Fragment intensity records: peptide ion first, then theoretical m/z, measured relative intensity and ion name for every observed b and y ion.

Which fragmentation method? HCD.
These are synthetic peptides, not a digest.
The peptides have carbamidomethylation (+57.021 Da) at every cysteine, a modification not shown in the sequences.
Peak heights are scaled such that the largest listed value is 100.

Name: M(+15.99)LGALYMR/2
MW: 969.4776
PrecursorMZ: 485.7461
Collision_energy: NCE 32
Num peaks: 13
175.119 21 y1
261.127 25 b2
291.657 2 y4 2+
306.159 7 y2
318.148 12 b3
389.185 5 b4
412.228 1 y7 2+
469.223 28 y3
582.307 19 y4
653.344 15 y5
710.365 100 y6
796.373 1 b7
823.449 14 y7

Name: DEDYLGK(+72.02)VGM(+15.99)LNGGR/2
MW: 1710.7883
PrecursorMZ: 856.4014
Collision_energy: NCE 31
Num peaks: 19
175.119 65 y1
245.077 27 b2
289.162 14 y3
360.104 100 b3
403.205 16 y4
510.269 15 y9 2+
516.289 18 y5
523.167 47 b4
595.322 5 y11 2+
636.251 8 b5
663.324 30 y6
720.346 60 y7
819.414 30 y8
893.389 8 b7
992.457 2 b8
1019.530 10 y9
1076.552 45 y10
1189.636 17 y11
1352.699 6 y12

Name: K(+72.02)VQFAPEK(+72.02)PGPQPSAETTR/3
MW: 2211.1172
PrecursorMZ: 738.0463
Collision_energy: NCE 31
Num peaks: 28
175.119 35 y1
300.192 15 b2
377.214 6 y3
381.193 28 y7 2+
428.250 43 b3
493.749 16 y9 2+
522.259 9 y10 2+
536.787 5 b8 2+
570.786 84 y11 2+
575.319 20 b4
646.356 49 b5
662.351 3 b11 2+
664.326 12 y6
670.844 21 y12 2+
761.379 100 y7
783.892 6 y14 2+
853.941 2 b15 2+
872.451 8 b7
918.462 2 b16 2+
986.490 29 y9
1006.508 1 y18 2+
1019.510 3 b18 2+
1043.512 10 y10
1072.567 9 b8
1140.564 68 y11
1226.642 2 b10
1323.694 1 b11
1451.753 1 b12

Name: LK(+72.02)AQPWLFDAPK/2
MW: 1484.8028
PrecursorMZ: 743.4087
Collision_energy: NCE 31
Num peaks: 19
147.113 27 y1
244.166 42 y2
314.207 100 b2
315.203 27 y3
385.245 58 b3
430.230 18 y4
487.261 14 y8 2+
513.303 8 b4
551.290 1 y9 2+
577.298 29 y5
670.356 2 b11 2+
686.867 6 y11 2+
690.382 15 y6
876.461 2 y7
973.514 99 y8
1101.573 9 y9
1171.615 1 b9
1172.610 50 y10
1242.652 1 b10

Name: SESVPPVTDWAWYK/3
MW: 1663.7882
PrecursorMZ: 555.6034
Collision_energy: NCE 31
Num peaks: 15
147.113 100 y1
217.082 72 b2
304.114 29 b3
310.176 36 y2
496.255 50 y3
500.235 47 b5
567.293 52 y4
583.287 7 y9 2+
597.288 43 b6
631.814 36 y10 2+
696.356 6 b7
753.372 79 y5
797.404 16 b8
868.399 12 y6
969.446 30 y7

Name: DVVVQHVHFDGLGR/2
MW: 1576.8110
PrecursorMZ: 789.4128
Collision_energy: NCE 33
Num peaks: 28
175.119 11 y1
215.103 68 b2
232.140 4 y2
314.171 74 b3
401.204 4 y7 2+
402.246 71 y4
413.239 17 b4
450.738 2 y8 2+
517.273 13 y5
519.267 24 y9 2+
541.298 6 b5
583.297 8 y10 2+
632.831 22 y11 2+
664.341 25 y6
673.846 2 b12 2+
678.357 24 b6
682.365 18 y12 2+
731.899 7 y13 2+
777.425 17 b7
801.400 100 y7
900.469 57 y8
914.484 6 b8
1037.528 74 y9
1061.553 4 b9
1165.586 45 y10
1176.580 9 b10
1264.655 28 y11
1363.723 6 y12

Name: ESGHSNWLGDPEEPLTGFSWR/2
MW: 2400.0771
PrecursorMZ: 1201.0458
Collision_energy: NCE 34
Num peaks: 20
175.119 20 y1
361.198 3 y2
411.162 15 b4
448.230 5 y3
498.194 10 b5
595.299 3 y4
612.237 12 b6
652.320 13 y5
753.368 8 y6
798.317 13 b7
911.401 9 b8
963.505 36 y8
1083.449 11 b10
1092.547 10 y9
1318.643 100 y11
1433.670 7 y12
1438.587 4 b13
1490.691 18 y13
1603.775 9 y14
1990.929 4 y17

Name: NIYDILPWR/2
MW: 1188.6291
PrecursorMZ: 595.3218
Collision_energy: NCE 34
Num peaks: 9
175.119 75 y1
228.134 46 b2
391.198 17 b3
458.251 25 y3
506.225 12 b4
571.335 14 y4
684.419 44 y5
799.446 34 y6
962.509 100 y7

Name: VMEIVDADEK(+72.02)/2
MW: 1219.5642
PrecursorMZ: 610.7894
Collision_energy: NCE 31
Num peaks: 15
231.116 86 b2
348.177 61 y2
360.159 58 b3
374.672 7 y6 2+
463.203 23 y3
473.243 12 b4
534.241 28 y4
561.255 1 y9 2+
572.311 16 b5
649.268 51 y5
687.338 1 b6
748.336 78 y6
861.420 54 y7
990.463 100 y8
1121.503 20 y9